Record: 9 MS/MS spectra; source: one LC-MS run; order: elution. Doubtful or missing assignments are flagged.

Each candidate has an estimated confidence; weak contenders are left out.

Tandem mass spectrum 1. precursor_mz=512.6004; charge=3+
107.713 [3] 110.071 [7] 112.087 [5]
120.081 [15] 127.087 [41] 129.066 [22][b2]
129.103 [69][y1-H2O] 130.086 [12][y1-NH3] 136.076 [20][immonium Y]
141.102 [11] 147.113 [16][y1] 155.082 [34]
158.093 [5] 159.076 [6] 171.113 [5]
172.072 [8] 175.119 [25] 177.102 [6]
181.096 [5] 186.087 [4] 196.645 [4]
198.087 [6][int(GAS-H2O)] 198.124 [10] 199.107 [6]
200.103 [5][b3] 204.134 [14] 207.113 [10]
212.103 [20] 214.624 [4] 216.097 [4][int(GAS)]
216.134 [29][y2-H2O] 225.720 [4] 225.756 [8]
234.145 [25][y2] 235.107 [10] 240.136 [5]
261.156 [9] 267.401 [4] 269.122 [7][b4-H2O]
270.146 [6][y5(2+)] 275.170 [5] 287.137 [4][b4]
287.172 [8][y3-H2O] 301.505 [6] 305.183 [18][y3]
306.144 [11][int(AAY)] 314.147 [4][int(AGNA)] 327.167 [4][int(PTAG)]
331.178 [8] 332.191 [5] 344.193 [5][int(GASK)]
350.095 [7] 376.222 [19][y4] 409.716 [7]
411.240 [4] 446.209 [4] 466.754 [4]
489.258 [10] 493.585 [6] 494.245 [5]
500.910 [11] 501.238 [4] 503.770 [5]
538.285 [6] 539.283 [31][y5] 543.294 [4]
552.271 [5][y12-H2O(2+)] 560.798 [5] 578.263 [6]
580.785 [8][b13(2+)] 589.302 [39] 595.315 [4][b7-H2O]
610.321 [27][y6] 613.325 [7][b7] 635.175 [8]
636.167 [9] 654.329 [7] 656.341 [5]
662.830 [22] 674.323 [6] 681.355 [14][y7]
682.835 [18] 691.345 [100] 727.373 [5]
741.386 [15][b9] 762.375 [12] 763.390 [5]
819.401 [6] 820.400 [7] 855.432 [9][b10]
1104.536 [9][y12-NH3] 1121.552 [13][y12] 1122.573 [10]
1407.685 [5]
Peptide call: AGASKPTAGNAAYAASK
Match probability: 0.99

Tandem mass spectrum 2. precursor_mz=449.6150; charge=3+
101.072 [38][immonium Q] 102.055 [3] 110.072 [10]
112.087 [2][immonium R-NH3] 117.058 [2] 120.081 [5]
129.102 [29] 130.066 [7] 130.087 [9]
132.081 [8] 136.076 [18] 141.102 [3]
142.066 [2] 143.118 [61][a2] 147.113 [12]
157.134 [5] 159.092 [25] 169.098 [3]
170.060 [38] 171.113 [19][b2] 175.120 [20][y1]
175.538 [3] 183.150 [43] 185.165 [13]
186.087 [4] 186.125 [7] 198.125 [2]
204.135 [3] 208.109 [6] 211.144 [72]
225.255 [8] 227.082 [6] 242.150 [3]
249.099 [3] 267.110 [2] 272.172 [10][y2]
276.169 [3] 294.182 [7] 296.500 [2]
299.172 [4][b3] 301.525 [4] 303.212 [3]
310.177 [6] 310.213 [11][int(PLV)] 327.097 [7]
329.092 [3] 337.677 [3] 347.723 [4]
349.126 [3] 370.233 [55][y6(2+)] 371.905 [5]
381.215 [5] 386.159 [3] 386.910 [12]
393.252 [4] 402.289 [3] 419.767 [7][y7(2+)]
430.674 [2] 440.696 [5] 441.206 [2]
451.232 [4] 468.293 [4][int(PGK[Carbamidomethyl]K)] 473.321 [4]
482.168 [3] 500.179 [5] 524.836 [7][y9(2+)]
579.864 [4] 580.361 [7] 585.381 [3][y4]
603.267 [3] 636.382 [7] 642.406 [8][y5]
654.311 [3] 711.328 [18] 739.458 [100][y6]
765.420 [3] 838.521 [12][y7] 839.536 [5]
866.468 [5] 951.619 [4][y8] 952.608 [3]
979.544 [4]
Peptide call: GLQPLVPGK[Carbamidomethyl]KPR
Match probability: 0.35
Lower-ranked matches: GLQPLVPGKK[Carbamidomethyl]PR (0.35)

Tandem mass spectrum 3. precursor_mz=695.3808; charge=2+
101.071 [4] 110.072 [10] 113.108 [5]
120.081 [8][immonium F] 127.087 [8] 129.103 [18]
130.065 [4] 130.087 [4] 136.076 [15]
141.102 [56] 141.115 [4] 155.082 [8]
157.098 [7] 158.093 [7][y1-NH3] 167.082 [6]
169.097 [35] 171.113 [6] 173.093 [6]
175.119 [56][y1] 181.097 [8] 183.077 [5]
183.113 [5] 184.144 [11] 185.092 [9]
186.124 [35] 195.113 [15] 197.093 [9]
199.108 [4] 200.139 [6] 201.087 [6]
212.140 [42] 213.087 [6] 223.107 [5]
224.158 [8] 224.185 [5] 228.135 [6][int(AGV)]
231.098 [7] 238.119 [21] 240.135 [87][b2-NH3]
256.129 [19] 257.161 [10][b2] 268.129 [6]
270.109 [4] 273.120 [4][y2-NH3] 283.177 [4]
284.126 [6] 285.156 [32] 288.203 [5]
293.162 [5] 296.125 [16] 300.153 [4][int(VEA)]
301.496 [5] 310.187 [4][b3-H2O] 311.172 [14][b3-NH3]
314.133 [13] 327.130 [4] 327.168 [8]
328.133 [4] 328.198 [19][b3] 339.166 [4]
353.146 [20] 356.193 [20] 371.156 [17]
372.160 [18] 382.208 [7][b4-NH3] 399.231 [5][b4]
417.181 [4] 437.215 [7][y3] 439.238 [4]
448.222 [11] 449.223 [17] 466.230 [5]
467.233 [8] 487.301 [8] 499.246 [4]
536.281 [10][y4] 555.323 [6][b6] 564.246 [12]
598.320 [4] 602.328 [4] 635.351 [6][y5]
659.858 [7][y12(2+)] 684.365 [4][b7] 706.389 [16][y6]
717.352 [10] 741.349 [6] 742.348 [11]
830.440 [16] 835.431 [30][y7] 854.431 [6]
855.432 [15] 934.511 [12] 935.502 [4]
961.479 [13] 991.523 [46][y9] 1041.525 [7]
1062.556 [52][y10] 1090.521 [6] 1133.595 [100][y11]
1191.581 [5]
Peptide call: AK[Carbamidomethyl]AAGVEAVVFDR
Match probability: 0.60
Lower-ranked matches: [Carbamidomethyl]-AKAAGVEAVVFDR (0.10)

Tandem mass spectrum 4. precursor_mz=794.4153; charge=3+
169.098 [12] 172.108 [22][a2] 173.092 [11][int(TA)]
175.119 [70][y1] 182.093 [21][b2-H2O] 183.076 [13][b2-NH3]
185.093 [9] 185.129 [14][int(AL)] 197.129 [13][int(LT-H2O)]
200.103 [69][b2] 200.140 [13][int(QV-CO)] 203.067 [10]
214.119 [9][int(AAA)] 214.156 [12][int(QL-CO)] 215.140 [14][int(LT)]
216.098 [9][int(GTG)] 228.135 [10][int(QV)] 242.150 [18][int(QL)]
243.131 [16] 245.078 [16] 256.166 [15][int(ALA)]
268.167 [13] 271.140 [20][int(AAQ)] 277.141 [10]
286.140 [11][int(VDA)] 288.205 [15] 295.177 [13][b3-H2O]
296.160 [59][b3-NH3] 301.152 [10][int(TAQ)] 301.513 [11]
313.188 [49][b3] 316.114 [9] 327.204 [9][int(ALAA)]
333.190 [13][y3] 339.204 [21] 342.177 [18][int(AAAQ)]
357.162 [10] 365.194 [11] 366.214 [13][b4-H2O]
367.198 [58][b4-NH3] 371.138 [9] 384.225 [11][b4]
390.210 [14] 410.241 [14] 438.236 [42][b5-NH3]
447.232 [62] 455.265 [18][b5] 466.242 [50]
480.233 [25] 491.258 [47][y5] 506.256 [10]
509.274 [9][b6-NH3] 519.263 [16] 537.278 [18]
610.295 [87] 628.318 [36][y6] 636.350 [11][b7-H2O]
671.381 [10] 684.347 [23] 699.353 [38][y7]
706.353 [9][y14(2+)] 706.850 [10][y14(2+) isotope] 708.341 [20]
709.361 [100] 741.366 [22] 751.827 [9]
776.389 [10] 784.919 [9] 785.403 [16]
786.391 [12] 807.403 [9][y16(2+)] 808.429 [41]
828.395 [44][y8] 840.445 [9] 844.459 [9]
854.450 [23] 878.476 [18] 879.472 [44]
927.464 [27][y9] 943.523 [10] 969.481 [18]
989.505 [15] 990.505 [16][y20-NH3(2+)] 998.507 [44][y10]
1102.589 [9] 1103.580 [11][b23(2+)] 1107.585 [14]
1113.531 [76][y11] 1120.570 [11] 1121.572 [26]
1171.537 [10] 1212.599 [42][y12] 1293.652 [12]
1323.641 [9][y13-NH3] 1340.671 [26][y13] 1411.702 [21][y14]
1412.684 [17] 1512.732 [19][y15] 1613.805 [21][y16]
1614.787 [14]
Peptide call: QALAAAQLTTAQVDAVEAHGTGTR isolated at M+1
Match probability: 0.99

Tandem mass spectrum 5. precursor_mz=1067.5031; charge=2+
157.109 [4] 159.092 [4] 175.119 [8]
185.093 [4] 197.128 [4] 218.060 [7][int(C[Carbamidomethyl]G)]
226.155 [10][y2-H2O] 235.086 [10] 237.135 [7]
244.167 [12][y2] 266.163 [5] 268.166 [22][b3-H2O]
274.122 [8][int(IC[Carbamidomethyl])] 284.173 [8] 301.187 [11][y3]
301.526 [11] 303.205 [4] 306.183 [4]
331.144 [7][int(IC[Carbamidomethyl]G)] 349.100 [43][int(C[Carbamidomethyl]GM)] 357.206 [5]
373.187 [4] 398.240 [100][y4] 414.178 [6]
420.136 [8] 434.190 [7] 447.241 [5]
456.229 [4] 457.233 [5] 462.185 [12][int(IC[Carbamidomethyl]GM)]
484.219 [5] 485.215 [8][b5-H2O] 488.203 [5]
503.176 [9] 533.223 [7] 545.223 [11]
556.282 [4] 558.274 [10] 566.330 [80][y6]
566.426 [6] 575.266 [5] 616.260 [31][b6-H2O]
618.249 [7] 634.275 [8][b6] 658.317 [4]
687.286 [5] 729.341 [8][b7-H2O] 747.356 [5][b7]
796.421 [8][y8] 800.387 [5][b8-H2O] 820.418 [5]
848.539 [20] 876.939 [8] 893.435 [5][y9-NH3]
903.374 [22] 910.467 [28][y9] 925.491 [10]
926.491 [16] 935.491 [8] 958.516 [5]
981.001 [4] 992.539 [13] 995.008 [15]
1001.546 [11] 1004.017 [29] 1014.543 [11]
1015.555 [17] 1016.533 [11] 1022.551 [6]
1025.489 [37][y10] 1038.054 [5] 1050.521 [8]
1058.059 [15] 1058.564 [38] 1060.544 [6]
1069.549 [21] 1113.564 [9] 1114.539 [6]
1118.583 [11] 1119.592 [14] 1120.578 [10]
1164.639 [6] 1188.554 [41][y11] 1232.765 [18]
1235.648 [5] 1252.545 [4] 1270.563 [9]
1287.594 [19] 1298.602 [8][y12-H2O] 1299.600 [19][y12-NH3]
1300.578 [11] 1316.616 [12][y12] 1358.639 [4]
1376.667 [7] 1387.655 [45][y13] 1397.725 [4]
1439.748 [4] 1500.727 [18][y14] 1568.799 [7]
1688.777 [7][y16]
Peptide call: ATIC[Carbamidomethyl]GMIAQYN[Deamidated]NTEPAPGPK
Match probability: 0.98

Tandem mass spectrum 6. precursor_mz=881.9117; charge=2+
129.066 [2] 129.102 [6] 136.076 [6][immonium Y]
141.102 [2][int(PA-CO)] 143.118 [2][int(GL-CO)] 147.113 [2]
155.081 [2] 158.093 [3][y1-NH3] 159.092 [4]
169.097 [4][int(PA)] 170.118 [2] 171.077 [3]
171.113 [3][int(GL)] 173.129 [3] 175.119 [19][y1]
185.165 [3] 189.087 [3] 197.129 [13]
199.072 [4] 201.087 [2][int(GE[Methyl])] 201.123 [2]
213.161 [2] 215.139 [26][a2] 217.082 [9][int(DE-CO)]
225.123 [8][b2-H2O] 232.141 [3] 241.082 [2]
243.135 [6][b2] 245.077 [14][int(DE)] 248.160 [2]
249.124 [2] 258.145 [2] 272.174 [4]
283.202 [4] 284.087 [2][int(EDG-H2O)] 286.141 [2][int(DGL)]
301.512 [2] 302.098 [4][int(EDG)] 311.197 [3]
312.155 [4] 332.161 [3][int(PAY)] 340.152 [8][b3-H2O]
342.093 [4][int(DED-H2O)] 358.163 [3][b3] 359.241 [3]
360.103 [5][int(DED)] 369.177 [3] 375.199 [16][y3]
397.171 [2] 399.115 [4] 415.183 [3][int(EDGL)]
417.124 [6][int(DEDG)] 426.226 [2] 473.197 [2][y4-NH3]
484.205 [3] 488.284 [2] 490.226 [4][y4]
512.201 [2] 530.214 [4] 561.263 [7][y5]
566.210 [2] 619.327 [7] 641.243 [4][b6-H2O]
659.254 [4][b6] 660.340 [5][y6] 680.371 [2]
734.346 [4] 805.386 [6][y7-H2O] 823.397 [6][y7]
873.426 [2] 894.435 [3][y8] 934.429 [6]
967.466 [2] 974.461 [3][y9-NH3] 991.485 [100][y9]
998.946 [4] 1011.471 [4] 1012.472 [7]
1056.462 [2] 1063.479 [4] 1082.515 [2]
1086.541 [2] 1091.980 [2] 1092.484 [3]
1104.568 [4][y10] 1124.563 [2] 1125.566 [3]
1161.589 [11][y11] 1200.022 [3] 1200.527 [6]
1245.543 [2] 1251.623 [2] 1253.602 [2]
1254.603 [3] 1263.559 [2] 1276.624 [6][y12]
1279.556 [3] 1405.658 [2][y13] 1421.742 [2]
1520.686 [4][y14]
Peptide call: EIDEDGLPAYVADGE[Methyl]R
Match probability: 0.85

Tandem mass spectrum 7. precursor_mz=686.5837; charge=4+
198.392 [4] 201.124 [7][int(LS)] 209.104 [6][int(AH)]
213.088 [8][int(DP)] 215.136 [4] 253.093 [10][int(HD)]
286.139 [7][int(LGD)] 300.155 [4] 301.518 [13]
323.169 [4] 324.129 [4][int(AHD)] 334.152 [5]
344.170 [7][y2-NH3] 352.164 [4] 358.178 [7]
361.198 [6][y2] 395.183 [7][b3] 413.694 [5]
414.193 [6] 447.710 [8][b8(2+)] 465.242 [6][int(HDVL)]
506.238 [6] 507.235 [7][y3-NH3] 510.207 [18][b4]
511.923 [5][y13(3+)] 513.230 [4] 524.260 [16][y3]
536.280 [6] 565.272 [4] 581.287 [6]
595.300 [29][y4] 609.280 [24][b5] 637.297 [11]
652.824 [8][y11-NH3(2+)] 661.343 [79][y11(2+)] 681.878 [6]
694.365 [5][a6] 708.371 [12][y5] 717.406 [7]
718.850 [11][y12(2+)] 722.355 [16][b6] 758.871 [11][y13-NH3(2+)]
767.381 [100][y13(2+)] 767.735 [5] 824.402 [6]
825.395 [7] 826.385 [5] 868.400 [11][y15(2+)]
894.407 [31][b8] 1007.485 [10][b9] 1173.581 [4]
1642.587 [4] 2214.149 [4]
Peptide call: WAHDVLGDLSDPDSRGGQQLAYWR isolated at M+1
Match probability: 0.99

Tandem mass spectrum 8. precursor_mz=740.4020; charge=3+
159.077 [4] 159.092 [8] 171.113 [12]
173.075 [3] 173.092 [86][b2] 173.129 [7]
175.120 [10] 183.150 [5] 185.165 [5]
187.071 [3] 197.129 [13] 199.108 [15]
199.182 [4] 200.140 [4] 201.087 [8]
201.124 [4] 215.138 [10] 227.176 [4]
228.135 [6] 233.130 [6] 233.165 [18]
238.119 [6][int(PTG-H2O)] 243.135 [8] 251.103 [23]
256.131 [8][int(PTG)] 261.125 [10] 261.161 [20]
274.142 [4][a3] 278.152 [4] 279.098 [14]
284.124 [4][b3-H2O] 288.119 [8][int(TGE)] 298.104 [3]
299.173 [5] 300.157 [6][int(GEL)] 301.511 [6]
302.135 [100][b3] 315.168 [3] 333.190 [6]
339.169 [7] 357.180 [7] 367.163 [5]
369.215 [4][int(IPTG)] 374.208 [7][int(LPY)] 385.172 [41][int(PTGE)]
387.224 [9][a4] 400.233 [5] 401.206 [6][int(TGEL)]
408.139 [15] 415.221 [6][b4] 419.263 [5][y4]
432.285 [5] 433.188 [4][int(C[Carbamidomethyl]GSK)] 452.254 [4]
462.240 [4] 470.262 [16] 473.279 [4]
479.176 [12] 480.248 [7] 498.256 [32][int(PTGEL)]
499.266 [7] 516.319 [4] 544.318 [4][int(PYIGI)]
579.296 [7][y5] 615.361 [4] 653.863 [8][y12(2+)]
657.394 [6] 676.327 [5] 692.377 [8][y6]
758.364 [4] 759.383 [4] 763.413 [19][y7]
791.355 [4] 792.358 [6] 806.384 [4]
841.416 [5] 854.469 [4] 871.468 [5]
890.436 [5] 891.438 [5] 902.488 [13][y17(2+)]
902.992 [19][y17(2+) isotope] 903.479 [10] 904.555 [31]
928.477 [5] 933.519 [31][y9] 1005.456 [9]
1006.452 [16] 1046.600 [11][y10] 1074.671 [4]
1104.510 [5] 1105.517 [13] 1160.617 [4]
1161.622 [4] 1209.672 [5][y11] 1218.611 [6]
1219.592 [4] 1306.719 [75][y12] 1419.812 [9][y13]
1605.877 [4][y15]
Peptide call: TAEIPTGELPYIGIALC[Carbamidomethyl]GSKK isolated at M+1
Match probability: 0.99

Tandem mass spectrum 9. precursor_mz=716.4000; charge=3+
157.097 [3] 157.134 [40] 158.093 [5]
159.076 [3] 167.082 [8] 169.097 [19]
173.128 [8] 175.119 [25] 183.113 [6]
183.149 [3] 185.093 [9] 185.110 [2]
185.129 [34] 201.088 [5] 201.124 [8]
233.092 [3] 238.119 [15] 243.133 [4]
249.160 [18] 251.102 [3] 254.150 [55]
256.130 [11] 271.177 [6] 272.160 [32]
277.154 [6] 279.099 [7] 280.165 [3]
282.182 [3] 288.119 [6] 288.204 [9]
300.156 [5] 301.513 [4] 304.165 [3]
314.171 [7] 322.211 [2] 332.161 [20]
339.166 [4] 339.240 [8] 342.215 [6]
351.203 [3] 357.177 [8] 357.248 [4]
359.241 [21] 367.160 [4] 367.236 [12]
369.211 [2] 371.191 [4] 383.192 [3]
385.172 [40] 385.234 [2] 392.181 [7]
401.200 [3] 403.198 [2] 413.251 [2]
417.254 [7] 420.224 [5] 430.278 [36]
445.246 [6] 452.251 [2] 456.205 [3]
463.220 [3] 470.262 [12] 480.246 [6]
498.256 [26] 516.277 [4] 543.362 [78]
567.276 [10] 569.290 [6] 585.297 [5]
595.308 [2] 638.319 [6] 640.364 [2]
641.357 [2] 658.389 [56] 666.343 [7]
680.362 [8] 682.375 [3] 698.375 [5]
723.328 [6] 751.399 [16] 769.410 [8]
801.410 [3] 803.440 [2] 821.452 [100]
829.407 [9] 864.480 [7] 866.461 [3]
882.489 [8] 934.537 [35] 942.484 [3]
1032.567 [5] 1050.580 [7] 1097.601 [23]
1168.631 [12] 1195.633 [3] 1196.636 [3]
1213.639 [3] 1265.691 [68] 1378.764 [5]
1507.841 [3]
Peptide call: unknown

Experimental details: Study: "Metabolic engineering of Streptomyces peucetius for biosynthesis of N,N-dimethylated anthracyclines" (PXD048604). The sample comes from Streptomyces peucetius subsp. caesius. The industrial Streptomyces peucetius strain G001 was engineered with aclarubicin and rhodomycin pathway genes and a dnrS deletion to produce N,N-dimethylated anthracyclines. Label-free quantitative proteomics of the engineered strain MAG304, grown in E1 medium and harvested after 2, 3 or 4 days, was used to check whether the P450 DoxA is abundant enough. enzyme=trypsin. Instrument and fragmentation method: Q Exactive HF, HCD.